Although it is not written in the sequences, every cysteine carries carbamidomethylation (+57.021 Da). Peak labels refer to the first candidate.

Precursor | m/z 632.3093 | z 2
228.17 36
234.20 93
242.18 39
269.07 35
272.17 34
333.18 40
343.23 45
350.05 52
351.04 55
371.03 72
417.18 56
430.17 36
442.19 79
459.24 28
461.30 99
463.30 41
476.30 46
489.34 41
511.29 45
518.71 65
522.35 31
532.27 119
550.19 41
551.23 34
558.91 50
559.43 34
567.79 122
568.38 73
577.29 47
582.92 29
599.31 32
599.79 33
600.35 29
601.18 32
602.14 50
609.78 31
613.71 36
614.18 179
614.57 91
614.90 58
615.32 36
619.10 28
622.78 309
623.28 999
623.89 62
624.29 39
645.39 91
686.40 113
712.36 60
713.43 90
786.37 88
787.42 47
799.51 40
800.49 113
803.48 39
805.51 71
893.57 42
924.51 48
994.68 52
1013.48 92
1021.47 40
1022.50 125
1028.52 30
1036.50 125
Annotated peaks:
228.17 b2
234.20 y2
333.18 y3
442.19 b4-NH3
459.24 b4
461.30 y4
532.27 y5
601.18 b5-H2O
602.14 b5-NH3
623.28 precursor-H2O(2+)
645.39 y6
786.37 b7-NH3
803.48 b7
805.51 y7
1013.48 b9-NH3
1036.50 y9
Top candidate: QVCACLAQVSK (confident, 99%)
PTMs: only the fixed ones
Molecular formula: C51H90N16O17S2
Error: -5.6 ppm
Cleavages seen: 7 of 10
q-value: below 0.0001
Protein: Sperm-associated antigen 6 (AB1Y20_022743, A0AB34JKE8)
Protein's organism: Prymnesium parvum
Order not shown by the fragments: Q1-V2, C3-A4, S10-K11

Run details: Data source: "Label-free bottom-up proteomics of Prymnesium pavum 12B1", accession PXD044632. organism=Prymnesium parvum. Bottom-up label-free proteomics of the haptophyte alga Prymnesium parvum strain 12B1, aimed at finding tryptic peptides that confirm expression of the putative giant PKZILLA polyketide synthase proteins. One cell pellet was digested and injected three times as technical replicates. Protease used: trypsin. Setup: Orbitrap Fusion, CID. Low-resolution MS/MS; allow 0.5 m/z on fragment masses.